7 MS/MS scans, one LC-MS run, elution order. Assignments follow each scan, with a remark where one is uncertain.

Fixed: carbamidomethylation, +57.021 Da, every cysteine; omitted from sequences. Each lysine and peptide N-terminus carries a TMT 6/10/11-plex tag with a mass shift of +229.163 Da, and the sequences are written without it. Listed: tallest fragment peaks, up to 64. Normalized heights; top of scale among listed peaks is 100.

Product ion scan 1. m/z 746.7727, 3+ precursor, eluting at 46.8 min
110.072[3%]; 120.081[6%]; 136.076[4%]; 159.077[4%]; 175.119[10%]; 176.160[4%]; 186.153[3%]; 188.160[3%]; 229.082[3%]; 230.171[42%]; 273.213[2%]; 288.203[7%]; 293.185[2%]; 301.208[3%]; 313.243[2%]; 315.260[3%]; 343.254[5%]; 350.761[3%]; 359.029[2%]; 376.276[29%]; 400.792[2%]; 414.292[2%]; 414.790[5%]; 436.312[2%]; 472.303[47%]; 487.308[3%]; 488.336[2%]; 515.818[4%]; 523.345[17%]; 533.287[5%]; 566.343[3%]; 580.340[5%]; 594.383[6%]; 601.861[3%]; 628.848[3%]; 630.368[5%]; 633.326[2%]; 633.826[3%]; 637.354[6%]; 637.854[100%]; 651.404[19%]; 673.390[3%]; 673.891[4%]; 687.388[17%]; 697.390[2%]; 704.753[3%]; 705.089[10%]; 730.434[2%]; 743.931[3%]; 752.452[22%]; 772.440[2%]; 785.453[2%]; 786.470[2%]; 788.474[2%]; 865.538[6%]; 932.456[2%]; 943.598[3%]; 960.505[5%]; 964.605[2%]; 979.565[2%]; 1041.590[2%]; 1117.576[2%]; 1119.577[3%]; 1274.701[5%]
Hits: {"LKGADSEDVITGAFK": "75%"}
Ion assignments:
110.072[3%] "unknown"; 120.081[6%] "imm(F)"; 136.076[4%] "unknown"; 159.077[4%] "internal TG"; 175.119[10%] "unknown"; 176.160[4%] "unknown"; 186.153[3%] "unknown"; 188.160[3%] "unknown"; 229.082[3%] "unknown"; 230.171[42%] "tag ion"; 273.213[2%] "unknown"; 288.203[7%] "unknown"; 293.185[2%] "unknown"; 301.208[3%] "unknown"; 313.243[2%] "unknown"; 315.260[3%] "a1"; 343.254[5%] "b1"; 350.761[3%] "b2++"; 359.029[2%] "unknown"; 376.276[29%] "y1"; 400.792[2%] "unknown"; 414.292[2%] "unknown"; 414.790[5%] "b4++"; 436.312[2%] "unknown"; 472.303[47%] "b5++"; 487.308[3%] "unknown"; 488.336[2%] "unknown"; 515.818[4%] "b6++"; 523.345[17%] "y2"; 533.287[5%] "unknown"; 566.343[3%] "unknown"; 580.340[5%] "b7++"; 594.383[6%] "y3"; 601.861[3%] "unknown"; 628.848[3%] "b8-H2O++"; 630.368[5%] "unknown"; 633.326[2%] "unknown"; 633.826[3%] "unknown"; 637.354[6%] "unknown"; 637.854[100%] "b8++"; 651.404[19%] "y4"; 673.390[3%] "unknown"; 673.891[4%] "unknown"; 687.388[17%] "b9++"; 697.390[2%] "unknown"; 704.753[3%] "unknown"; 705.089[10%] "unknown"; 730.434[2%] "unknown"; 743.931[3%] "b10++"; 752.452[22%] "y5"; 772.440[2%] "unknown"; 785.453[2%] "b11-H2O++"; 786.470[2%] "unknown"; 788.474[2%] "unknown"; 865.538[6%] "y6"; 932.456[2%] "unknown"; 943.598[3%] "b5"; 960.505[5%] "unknown"; 964.605[2%] "y7"; 979.565[2%] "unknown"; 1041.590[2%] "unknown"; 1117.576[2%] "unknown"; 1119.577[3%] "unknown"; 1274.701[5%] "b8"

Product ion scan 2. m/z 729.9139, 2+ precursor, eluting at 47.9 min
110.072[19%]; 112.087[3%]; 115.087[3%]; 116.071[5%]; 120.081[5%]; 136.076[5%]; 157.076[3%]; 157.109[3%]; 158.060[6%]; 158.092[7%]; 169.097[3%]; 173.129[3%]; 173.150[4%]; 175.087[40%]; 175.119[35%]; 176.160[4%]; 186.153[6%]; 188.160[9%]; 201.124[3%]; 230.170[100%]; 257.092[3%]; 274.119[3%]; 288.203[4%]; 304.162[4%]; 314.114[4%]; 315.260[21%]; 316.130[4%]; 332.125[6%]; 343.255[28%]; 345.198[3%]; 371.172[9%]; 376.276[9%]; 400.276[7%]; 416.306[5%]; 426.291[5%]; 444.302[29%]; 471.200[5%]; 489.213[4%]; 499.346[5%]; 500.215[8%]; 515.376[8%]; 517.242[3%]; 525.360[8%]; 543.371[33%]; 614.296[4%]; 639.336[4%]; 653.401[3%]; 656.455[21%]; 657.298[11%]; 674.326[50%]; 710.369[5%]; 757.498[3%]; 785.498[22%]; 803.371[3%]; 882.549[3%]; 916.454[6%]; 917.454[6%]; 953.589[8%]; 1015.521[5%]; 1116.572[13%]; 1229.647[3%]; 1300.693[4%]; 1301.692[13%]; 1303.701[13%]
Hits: {"LTVIEPAW(+15.99)ER": "90%"}
Ion assignments:
110.072[19%] "unknown"; 112.087[3%] "imm(R-NH3)"; 115.087[3%] "unknown"; 116.071[5%] "unknown"; 120.081[5%] "unknown"; 136.076[5%] "unknown"; 157.076[3%] "unknown"; 157.109[3%] "y1-H2O"; 158.060[6%] "unknown"; 158.092[7%] "y1-NH3"; 169.097[3%] "internal PA"; 173.129[3%] "internal TV-CO"; 173.150[4%] "unknown"; 175.087[40%] "unknown"; 175.119[35%] "y1"; 176.160[4%] "unknown"; 186.153[6%] "unknown"; 188.160[9%] "unknown"; 201.124[3%] "internal TV"; 230.170[100%] "tag ion"; 257.092[3%] "unknown"; 274.119[3%] "internal AW(+15.99)"; 288.203[4%] "unknown"; 304.162[4%] "y2"; 314.114[4%] "internal W(+15.99)E-H2O"; 315.260[21%] "a1"; 316.130[4%] "unknown"; 332.125[6%] "internal W(+15.99)E"; 343.255[28%] "b1"; 345.198[3%] "unknown"; 371.172[9%] "internal PAW(+15.99)"; 376.276[9%] "unknown"; 400.276[7%] "unknown"; 416.306[5%] "a2"; 426.291[5%] "b2-H2O"; 444.302[29%] "b2"; 471.200[5%] "unknown"; 489.213[4%] "y3-NH3"; 499.346[5%] "unknown"; 500.215[8%] "internal EPAW(+15.99)"; 515.376[8%] "a3"; 517.242[3%] "unknown"; 525.360[8%] "b3-H2O"; 543.371[33%] "b3"; 614.296[4%] "unknown"; 639.336[4%] "unknown"; 653.401[3%] "unknown"; 656.455[21%] "b4"; 657.298[11%] "y5-NH3"; 674.326[50%] "y5"; 710.369[5%] "unknown"; 757.498[3%] "a5"; 785.498[22%] "b5"; 803.371[3%] "y6"; 882.549[3%] "b6"; 916.454[6%] "y7"; 917.454[6%] "y7 isotope"; 953.589[8%] "b7"; 1015.521[5%] "y8"; 1116.572[13%] "y9"; 1229.647[3%] "unknown"; 1300.693[4%] "unknown"; 1301.692[13%] "unknown"; 1303.701[13%] "unknown"

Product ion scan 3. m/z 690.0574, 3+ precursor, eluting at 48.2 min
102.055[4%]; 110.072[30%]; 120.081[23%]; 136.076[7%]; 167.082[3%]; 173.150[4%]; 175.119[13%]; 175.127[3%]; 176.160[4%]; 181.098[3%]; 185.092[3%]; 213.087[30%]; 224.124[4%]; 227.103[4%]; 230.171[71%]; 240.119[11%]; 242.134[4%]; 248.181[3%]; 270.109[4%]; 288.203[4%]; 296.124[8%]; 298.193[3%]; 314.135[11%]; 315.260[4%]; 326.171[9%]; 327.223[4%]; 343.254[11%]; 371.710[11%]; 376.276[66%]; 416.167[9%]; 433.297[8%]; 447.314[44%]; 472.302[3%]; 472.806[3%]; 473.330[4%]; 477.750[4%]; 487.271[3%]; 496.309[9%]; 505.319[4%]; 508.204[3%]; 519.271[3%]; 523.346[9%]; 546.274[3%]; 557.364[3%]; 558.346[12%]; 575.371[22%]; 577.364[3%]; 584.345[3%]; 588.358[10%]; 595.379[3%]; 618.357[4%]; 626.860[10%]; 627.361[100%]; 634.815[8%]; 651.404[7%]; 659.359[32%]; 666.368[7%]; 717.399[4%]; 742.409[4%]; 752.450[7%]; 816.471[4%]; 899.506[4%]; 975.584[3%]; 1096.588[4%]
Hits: {"IH(+15.99)VM(+15.99)PDTPDILQAK": "90%"}
Ion assignments:
102.055[4%] "unknown"; 110.072[30%] "imm(H)"; 120.081[23%] "unknown"; 136.076[7%] "unknown"; 167.082[3%] "unknown"; 173.150[4%] "unknown"; 175.119[13%] "unknown"; 175.127[3%] "unknown"; 176.160[4%] "unknown"; 181.098[3%] "unknown"; 185.092[3%] "unknown"; 213.087[30%] "unknown"; 224.124[4%] "unknown"; 227.103[4%] "unknown"; 230.171[71%] "tag ion"; 240.119[11%] "unknown"; 242.134[4%] "unknown"; 248.181[3%] "unknown"; 270.109[4%] "unknown"; 288.203[4%] "unknown"; 296.124[8%] "internal PDT-H2O"; 298.193[3%] "b3++"; 314.135[11%] "internal PDT"; 315.260[4%] "a1"; 326.171[9%] "internal PDI"; 327.223[4%] "unknown"; 343.254[11%] "b1"; 371.710[11%] "b4++"; 376.276[66%] "y1"; 416.167[9%] "unknown"; 433.297[8%] "unknown"; 447.314[44%] "y2"; 472.302[3%] "unknown"; 472.806[3%] "unknown"; 473.330[4%] "unknown"; 477.750[4%] "b6++"; 487.271[3%] "unknown"; 496.309[9%] "b2"; 505.319[4%] "unknown"; 508.204[3%] "unknown"; 519.271[3%] "b7-H2O++"; 523.346[9%] "unknown"; 546.274[3%] "unknown"; 557.364[3%] "y3-H2O"; 558.346[12%] "y3-NH3"; 575.371[22%] "y3"; 577.364[3%] "b3-H2O"; 584.345[3%] "unknown"; 588.358[10%] "unknown"; 595.379[3%] "b3"; 618.357[4%] "unknown"; 626.860[10%] "unknown"; 627.361[100%] "unknown"; 634.815[8%] "unknown"; 651.404[7%] "unknown"; 659.359[32%] "unknown"; 666.368[7%] "unknown"; 717.399[4%] "unknown"; 742.409[4%] "b4"; 752.450[7%] "unknown"; 816.471[4%] "unknown"; 899.506[4%] "unknown"; 975.584[3%] "unknown"; 1096.588[4%] "unknown"

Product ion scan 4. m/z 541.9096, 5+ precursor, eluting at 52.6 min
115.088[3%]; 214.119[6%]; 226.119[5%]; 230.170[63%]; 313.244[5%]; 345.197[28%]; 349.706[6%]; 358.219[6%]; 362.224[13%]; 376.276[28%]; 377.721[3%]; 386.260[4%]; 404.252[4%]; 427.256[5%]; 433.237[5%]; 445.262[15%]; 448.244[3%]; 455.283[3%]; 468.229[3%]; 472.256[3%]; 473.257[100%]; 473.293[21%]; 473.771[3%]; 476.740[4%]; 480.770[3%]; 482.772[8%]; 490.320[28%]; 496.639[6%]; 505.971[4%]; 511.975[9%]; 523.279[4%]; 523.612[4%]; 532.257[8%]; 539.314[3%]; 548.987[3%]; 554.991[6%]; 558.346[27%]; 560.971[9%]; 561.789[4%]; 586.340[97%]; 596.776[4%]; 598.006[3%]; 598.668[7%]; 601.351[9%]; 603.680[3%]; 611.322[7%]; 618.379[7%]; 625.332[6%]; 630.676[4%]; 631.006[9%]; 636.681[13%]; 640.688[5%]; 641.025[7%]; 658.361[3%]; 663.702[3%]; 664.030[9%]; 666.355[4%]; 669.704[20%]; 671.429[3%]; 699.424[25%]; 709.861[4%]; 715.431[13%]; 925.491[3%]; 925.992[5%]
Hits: {"DQLIVNLLKEEQAPQNK with a calcium ion in place of two protons (+37.947 Da) (unlocalised)": "90%"}
Ion assignments:
115.088[3%] "unknown"; 214.119[6%] "internal VN"; 226.119[5%] "internal PQ"; 230.170[63%] "tag ion"; 313.244[5%] "unknown"; 345.197[28%] "b1"; 349.706[6%] "y4-NH3++"; 358.219[6%] "y4++"; 362.224[13%] "unknown"; 376.276[28%] "y1"; 377.721[3%] "unknown"; 386.260[4%] "unknown"; 404.252[4%] "unknown"; 427.256[5%] "unknown"; 433.237[5%] "unknown"; 445.262[15%] "a2"; 448.244[3%] "unknown"; 455.283[3%] "unknown"; 468.229[3%] "unknown"; 472.256[3%] "unknown"; 473.257[100%] "b2"; 473.293[21%] "y2-NH3"; 473.771[3%] "unknown"; 476.740[4%] "unknown"; 480.770[3%] "unknown"; 482.772[8%] "unknown"; 490.320[28%] "y2"; 496.639[6%] "unknown"; 505.971[4%] "unknown"; 511.975[9%] "unknown"; 523.279[4%] "y9+++"; 523.612[4%] "y9+++ isotope"; 532.257[8%] "unknown"; 539.314[3%] "unknown"; 548.987[3%] "unknown"; 554.991[6%] "unknown"; 558.346[27%] "a3"; 560.971[9%] "y10+++"; 561.789[4%] "unknown"; 586.340[97%] "b3"; 596.776[4%] "y8-H2O++"; 598.006[3%] "unknown"; 598.668[7%] "y11+++"; 601.351[9%] "y3-NH3"; 603.680[3%] "unknown"; 611.322[7%] "unknown"; 618.379[7%] "y3"; 625.332[6%] "unknown"; 630.676[4%] "unknown"; 631.006[9%] "unknown"; 636.681[13%] "y12+++"; 640.688[5%] "unknown"; 641.025[7%] "unknown"; 658.361[3%] "unknown"; 663.702[3%] "unknown"; 664.030[9%] "unknown"; 666.355[4%] "unknown"; 669.704[20%] "y13+++"; 671.429[3%] "a4"; 699.424[25%] "b4"; 709.861[4%] "unknown"; 715.431[13%] "y4"; 925.491[3%] "unknown"; 925.992[5%] "unknown"

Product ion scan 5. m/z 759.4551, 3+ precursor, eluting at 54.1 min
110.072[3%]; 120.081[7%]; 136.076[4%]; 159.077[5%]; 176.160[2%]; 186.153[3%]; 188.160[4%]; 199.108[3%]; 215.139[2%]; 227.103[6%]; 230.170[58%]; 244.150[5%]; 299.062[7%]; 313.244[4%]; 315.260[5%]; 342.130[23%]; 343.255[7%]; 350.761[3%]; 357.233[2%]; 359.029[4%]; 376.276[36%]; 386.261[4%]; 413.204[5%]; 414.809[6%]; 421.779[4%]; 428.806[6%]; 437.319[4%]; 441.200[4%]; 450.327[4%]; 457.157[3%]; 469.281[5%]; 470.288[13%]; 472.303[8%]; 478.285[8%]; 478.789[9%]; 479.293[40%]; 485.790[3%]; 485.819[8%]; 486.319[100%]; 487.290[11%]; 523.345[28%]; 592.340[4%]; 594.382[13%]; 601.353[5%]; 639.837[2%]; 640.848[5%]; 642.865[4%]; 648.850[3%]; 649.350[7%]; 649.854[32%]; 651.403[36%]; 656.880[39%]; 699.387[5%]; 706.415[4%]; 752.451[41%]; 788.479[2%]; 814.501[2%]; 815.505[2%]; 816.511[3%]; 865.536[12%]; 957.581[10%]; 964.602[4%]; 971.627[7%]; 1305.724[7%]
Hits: no peptide assigned

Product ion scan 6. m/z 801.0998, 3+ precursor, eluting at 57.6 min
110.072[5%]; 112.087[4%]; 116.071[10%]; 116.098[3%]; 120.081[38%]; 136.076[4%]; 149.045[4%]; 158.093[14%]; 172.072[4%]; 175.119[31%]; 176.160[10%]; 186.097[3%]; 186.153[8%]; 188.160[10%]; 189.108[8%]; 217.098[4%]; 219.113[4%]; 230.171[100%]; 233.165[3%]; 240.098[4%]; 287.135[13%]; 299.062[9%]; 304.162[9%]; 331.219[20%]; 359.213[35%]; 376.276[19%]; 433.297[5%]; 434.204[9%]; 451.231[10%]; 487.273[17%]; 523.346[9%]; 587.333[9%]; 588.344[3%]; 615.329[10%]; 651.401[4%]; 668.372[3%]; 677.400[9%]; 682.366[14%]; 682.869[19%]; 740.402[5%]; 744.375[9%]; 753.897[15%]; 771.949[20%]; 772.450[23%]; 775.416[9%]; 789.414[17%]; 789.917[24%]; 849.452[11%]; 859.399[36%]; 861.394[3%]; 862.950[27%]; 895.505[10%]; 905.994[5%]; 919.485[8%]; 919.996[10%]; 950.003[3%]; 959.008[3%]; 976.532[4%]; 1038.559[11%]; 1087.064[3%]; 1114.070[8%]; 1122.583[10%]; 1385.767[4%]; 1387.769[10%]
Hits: no reliable match

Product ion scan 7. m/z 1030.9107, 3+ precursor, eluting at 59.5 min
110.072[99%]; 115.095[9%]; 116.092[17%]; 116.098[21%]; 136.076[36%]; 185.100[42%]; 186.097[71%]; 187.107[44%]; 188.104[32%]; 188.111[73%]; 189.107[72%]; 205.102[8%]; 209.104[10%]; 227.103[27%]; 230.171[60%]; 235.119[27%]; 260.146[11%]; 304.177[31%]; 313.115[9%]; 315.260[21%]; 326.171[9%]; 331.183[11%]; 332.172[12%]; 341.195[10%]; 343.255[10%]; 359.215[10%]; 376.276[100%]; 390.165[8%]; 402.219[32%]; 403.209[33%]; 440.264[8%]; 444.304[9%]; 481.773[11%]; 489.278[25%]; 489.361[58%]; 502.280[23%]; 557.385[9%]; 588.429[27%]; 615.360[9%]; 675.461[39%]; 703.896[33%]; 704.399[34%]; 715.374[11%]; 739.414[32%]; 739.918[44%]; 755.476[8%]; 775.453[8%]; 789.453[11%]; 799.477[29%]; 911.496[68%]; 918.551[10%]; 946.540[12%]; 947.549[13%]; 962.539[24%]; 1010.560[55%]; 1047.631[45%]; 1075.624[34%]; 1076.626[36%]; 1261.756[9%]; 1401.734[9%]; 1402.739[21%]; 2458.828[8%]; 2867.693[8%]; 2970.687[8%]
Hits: {"LTLP(+15.99)EYLPPHAVIYIDVPVPEVQSR": "75%"}
Ion assignments:
110.072[99%] "imm(H)"; 115.095[9%] "unknown"; 116.092[17%] "unknown"; 116.098[21%] "unknown"; 136.076[36%] "imm(Y)"; 185.100[42%] "unknown"; 186.097[71%] "unknown"; 187.107[44%] "unknown"; 188.104[32%] "unknown"; 188.111[73%] "unknown"; 189.107[72%] "unknown"; 205.102[8%] "unknown"; 209.104[10%] "unknown"; 227.103[27%] "unknown"; 230.171[60%] "tag ion"; 235.119[27%] "unknown"; 260.146[11%] "unknown"; 304.177[31%] "unknown"; 313.115[9%] "unknown"; 315.260[21%] "a1"; 326.171[9%] "internal VPE"; 331.183[11%] "unknown"; 332.172[12%] "internal PPH"; 341.195[10%] "unknown"; 343.255[10%] "b1"; 359.215[10%] "unknown"; 376.276[100%] "unknown"; 390.165[8%] "unknown"; 402.219[32%] "unknown"; 403.209[33%] "internal PPHA"; 440.264[8%] "unknown"; 444.304[9%] "b2"; 481.773[11%] "unknown"; 489.278[25%] "y4"; 489.361[58%] "unknown"; 502.280[23%] "internal PPHAV"; 557.385[9%] "b3"; 588.429[27%] "unknown"; 615.360[9%] "internal PPHAVI"; 675.461[39%] "unknown"; 703.896[33%] "b10++"; 704.399[34%] "b10++ isotope"; 715.374[11%] "y6"; 739.414[32%] "b11++"; 739.918[44%] "b11++ isotope"; 755.476[8%] "unknown"; 775.453[8%] "unknown"; 789.453[11%] "unknown"; 799.477[29%] "b5"; 911.496[68%] "y8"; 918.551[10%] "unknown"; 946.540[12%] "unknown"; 947.549[13%] "unknown"; 962.539[24%] "b6"; 1010.560[55%] "y9"; 1047.631[45%] "a7"; 1075.624[34%] "b7"; 1076.626[36%] "b7 isotope"; 1261.756[9%] "unknown"; 1401.734[9%] "y12"; 1402.739[21%] "unknown"; 2458.828[8%] "unknown"; 2867.693[8%] "unknown"; 2970.687[8%] "unknown"

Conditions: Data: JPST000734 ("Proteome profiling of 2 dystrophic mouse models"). The sample was obtained from Mus musculus. Experimental condition: strain: C57BL/6 background; material: tibialis anterior muscle; health: mixed: healthy and Duchenne muscular dystrophy models; time: 80 weeks of age; multiplexed genotypes: wild type, mdx, mdx52 (3 mice each); fraction: IEF fraction 59. Proteins were subjected to digestion with trypsin. Note that the data were acquired on Q Exactive with HCD fragmentation.